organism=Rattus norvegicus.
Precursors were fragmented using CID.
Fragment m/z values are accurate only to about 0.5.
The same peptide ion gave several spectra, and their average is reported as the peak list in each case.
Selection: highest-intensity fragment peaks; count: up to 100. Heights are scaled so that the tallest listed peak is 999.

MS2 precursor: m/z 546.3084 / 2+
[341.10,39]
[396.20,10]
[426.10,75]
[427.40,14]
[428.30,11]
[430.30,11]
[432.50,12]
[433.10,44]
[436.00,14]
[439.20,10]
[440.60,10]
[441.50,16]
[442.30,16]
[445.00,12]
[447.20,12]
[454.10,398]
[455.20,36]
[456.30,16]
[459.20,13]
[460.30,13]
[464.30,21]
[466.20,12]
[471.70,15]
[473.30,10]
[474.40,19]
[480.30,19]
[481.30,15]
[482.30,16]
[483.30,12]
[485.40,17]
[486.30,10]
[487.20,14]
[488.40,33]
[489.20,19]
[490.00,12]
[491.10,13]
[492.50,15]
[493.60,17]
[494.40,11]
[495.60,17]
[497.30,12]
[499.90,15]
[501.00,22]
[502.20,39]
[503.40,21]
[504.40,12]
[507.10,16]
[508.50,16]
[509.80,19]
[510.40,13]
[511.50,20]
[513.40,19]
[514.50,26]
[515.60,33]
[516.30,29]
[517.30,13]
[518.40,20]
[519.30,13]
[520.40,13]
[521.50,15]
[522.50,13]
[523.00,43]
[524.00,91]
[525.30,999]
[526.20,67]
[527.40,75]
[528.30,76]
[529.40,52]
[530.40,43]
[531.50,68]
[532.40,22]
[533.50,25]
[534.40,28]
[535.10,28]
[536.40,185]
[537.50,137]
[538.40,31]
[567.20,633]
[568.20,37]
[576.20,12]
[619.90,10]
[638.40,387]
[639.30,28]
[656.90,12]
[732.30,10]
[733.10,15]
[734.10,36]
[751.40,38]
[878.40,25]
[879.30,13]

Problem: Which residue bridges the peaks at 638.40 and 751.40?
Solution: A gap of 113.00 fits leucine or isoleucine (L/I), residue mass 113.08.

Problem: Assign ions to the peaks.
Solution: 525.30 -> y(5) | 638.40 -> y(6) | 751.40 -> y(7) | 341.10 -> b(4) | 454.10 -> b(5) | 567.20 -> b(6) | 455.20 -> b(5)+i | 526.20 -> y(5)+i | 568.20 -> b(6)+i | 639.30 -> y(6)+i

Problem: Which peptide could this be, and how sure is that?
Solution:
1. Q(pyro)TGAILPPSPK: 0.85

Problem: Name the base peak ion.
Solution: m/z: 525.30 | Ion: y(5) | Description: the last 5 residues (PPSPK), charge 1+

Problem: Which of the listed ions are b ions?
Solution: b4, b5 and b6.